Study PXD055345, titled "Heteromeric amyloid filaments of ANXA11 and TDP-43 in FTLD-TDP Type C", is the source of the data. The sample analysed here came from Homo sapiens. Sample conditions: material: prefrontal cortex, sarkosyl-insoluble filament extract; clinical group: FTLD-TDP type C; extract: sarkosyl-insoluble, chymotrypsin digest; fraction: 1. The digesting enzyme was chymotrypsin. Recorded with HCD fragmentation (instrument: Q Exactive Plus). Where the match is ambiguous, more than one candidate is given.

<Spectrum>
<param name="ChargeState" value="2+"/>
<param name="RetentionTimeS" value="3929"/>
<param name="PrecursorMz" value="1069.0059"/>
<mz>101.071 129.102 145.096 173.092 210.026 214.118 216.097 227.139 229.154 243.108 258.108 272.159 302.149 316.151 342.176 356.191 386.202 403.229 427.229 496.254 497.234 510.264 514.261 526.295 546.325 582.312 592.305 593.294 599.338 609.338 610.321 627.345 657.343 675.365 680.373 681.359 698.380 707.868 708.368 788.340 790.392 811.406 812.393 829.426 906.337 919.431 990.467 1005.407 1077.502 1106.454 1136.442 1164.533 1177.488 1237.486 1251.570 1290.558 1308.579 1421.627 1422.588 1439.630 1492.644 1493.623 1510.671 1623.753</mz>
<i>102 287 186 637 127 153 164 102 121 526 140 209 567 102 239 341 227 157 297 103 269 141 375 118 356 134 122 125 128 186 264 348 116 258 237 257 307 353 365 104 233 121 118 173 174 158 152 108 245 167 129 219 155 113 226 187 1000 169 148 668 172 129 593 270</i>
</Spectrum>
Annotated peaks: y5+ = 546.33, y6+ +E = 675.37, y7+ +D = 790.39, y8+ +E = 919.43, y9+ +A = 990.47, y10+ +S = 1077.50, y11+ +S = 1164.53, y12+ +S = 1251.57, y13+ +G = 1308.58, y14+ +M = 1439.63, y15+ +A = 1510.67, y16+ +L = 1623.75, b2+ +TA = 173.09, b3+ +V = 272.16, b4+ +N = 386.20, b5+ +Q = 514.26, b6+ +L = 627.35, b7+ +A = 698.38, b8+ +M = 829.43, y14-H2O+ = 1421.63, y14-NH3+ = 1422.59, y15-H2O+ = 1492.64, y15-NH3+ = 1493.62, b5-H2O+ = 496.25, b5-NH3+ = 497.23, b6-H2O+ = 609.34, b6-NH3+ = 610.32, b7-H2O+ = 680.37, b7-NH3+ = 681.36, b8-H2O+ = 811.41, a2+ = 145.10, VN internal = 214.12, NT internal = 216.10, NQ internal = 243.11, VNQ internal = 342.18, NQL internal = 356.19, NQLA internal = 427.23, imm. Q = 101.07
Hits:
1. TAVNQLAMGSSSAEDEKNTAL | 99%
Formula: C86H145N25O36S
Calculated mass: 2136.0005 Da
Precursor error: -1.5 ppm
Intensity explained: 71%
Bonds covered: 15 of 20
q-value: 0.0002
From protein: Superkiller complex protein 3 (SKIC3, Q6PGP7)
Position in protein: 1236-1256
Protein's organism: Homo sapiens
Observed mass: 2135.997 Da
Order taken from the database: T1-A2, K17-L21